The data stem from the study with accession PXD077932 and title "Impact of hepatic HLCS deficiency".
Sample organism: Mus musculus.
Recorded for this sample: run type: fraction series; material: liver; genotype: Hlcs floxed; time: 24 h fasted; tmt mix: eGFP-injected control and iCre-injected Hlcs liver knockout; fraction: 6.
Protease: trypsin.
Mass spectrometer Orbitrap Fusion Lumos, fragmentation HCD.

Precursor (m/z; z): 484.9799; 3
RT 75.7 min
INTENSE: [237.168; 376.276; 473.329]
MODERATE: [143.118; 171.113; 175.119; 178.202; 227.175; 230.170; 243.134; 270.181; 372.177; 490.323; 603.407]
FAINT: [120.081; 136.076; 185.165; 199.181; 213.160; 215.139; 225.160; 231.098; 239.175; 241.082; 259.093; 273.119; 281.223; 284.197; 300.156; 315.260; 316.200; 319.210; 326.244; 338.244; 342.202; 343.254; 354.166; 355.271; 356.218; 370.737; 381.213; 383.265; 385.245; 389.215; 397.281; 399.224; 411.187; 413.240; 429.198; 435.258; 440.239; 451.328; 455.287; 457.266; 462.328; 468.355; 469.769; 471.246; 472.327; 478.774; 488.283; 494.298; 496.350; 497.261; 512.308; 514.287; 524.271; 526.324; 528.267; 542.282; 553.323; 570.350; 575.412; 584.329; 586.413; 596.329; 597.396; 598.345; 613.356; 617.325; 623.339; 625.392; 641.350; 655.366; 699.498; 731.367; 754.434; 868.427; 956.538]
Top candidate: GIVLLEELLPK(+229.16) (99%)
Formula: C66[13C]4H122N13[15N]O18
Monoisotopic mass: 1451.9166 Da
Mass error: +0.9 ppm
From protein: Mitochondrial fission 1 protein (Fis1, Q9CQ92)
Species: Mus musculus
Peaks accounted for: 143.118 (a2), 171.113 (b2), 185.165 (int(IV-CO)), 199.181 (int(LL-CO)), 213.160 (int(IV)), 215.139 (int(LE-CO)), 227.175 (int(LL)), 230.170 (cleaved tag), 231.098 (int(EE-CO)), 237.168 (y2++), 241.082 (int(EE-H2O)), 243.134 (int(LE)), 259.093 (int(EE)), 270.181 (b3), 326.244 (int(IVL)), 354.166 (int(LEE-H2O)), 355.271 (a4), 356.218 (int(LLE)), 372.177 (int(LEE)), 376.276 (y1), 383.265 (b4), 455.287 (int(VLLE)), 468.355 (a5), 473.329 (y2), 496.350 (b5), 586.413 (y3), 597.396 (a6), 625.392 (b6), 699.498 (y4), 754.434 (b7)